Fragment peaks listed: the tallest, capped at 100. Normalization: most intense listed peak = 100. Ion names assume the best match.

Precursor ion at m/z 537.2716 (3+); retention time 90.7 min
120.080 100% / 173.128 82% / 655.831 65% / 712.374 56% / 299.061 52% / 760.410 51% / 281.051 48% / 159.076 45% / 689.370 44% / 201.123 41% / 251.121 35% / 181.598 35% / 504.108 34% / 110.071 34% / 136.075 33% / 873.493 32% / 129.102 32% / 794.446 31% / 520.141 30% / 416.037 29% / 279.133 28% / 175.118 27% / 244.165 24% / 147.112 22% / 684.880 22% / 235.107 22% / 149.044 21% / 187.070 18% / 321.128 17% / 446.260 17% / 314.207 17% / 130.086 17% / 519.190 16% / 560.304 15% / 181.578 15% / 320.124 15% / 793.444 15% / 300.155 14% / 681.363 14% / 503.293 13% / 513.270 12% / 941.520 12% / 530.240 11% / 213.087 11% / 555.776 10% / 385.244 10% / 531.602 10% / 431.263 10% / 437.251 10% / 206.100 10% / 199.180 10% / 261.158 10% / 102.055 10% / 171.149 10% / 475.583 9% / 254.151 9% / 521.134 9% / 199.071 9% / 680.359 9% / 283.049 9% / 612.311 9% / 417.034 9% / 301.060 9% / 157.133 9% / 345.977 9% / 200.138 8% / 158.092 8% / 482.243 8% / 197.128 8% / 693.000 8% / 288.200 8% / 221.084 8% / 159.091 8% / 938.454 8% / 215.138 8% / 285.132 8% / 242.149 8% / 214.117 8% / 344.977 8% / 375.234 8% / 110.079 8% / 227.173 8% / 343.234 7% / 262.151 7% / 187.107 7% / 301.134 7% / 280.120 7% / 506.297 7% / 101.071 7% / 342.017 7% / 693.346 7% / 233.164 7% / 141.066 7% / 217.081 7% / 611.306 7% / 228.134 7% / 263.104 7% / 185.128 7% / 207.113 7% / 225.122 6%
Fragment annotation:
y_2 +PY 279.133
y_8++ 482.243
y_9++ +F 555.776
y_10++ +I 612.311
y_11++ +S 655.831
y_12++ +I 712.374
b_2 +DA 187.070
b_3 +I 300.155
a_2 159.076
prec-NH3+++ 531.602
internal ISI 314.207
internal AISI 385.244
Q immonium 101.071
H immonium 110.071
F immonium 120.080
Y immonium 136.075
Top candidate: DAISIFHYAKGQPY [65%] / none of these [35%]
Neutral mass: 1608.793 Da

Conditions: Sample origin: Homo sapiens. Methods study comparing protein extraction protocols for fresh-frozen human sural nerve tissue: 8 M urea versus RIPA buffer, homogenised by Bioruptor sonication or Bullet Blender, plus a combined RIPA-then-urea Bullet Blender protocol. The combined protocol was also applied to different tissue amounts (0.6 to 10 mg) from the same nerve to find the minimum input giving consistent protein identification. Experimental condition: material: sural nerve tissue, fresh frozen; extract: RIPA buffer then 8 M urea, Bullet Blender; dose: 10000 µg tissue. Digestion: trypsin. Data were collected with HCD fragmentation on Orbitrap Eclipse.